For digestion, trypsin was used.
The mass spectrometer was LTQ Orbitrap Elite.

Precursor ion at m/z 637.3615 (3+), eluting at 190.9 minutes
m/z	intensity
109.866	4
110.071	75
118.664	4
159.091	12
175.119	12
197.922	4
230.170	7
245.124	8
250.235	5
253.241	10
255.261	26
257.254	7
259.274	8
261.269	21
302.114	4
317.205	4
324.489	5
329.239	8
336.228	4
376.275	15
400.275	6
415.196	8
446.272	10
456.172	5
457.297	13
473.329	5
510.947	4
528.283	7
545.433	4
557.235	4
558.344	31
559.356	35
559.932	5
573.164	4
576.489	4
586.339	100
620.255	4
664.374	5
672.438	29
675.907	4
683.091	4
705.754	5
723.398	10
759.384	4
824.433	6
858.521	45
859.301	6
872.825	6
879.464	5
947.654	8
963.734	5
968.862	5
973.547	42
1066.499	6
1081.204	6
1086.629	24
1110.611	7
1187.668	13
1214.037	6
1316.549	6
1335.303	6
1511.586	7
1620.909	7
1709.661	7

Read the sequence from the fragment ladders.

Neutral mass 1909.063 Da (precursor m/z 637.3615, 3+).

From the C-terminus, the y series, with water plus one proton (19.018) as its origin:
y1 175.119: +156.101 = R
y? 446.272: +271.153 = a gap that this step does not resolve
y? 559.356: +113.084 = L/I
y? 672.438: +113.082 = L/I
y? 858.521: +186.083 = W
y? 973.547: +115.026 = D
y? 1086.629: +113.082 = L/I
y? 1187.668: +101.039 = T
Last y ion to MH+: 722.40 = a gap that this step does not resolve

The b-ion series, read from the N-terminus, with a start of 1.007 (one proton):
b1 329.239: +328.232 = V with the terminal +229.16
b2 400.275: +71.036 = A
b3 457.297: +57.022 = G
b4 586.339: +129.042 = E
b5 723.398: +137.059 = H

Partial sequence: [+229.1629]-VAGEHTLDWLL<gap 271.153>R. Each L may be isoleucine.

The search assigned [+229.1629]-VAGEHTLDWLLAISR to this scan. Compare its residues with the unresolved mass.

271.153: AIS, 271.153 by calculation
Total: 1909.062 Da calculated, 1909.063 Da from the precursor.

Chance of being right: 0.99
Assignments:
mz,ion
586.339,b(4)
110.071,imm. H
858.521,y(7)
973.547,y(8)
559.356,y(5)
558.344,a(4)
672.438,y(6)
1086.629,y(9)
1187.668,y(10)
457.297,b(3)
175.119,y(1)
159.091,imm. W
446.272,y(4)
723.398,b(5)
415.196,internal-LDW
245.124,y(2)-17
329.239,b(1)
230.170,cleaved tag
528.283,internal-LDWL
400.275,b(2)
302.114,internal-DW